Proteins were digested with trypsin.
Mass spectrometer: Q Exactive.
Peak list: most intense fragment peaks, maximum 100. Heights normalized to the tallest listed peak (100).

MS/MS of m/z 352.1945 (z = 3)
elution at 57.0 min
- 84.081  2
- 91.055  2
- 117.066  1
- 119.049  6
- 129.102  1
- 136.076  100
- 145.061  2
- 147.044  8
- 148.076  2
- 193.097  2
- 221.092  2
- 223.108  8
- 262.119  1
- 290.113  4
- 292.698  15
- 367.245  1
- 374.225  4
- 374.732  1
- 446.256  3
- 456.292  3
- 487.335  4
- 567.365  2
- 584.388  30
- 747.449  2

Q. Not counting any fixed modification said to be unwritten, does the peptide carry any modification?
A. No modifications to list.

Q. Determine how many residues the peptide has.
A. The peptide has 9 residues.

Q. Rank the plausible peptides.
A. YGSYPLRAK
Confidence in the match: very strong

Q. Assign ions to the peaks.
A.
  487.335 y4
  584.388 y5
  292.698 y5(2+)
  747.449 y6
  374.225 y6(2+)
  446.256 y8(2+)
  221.092 b2
  129.102 y1-18
  567.365 y5-17
  290.113 b3-18
  193.097 a2
  117.066 GS-28 internal
  145.061 GS internal
  367.245 PLR internal
  84.081 imm K-17
  136.076 imm Y

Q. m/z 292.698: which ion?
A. Peak at m/z 292.698, assigned y5(2+): the last 5 residues (PLRAK), charge 2+.

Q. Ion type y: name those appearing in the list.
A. y4, y5, y6 and y8.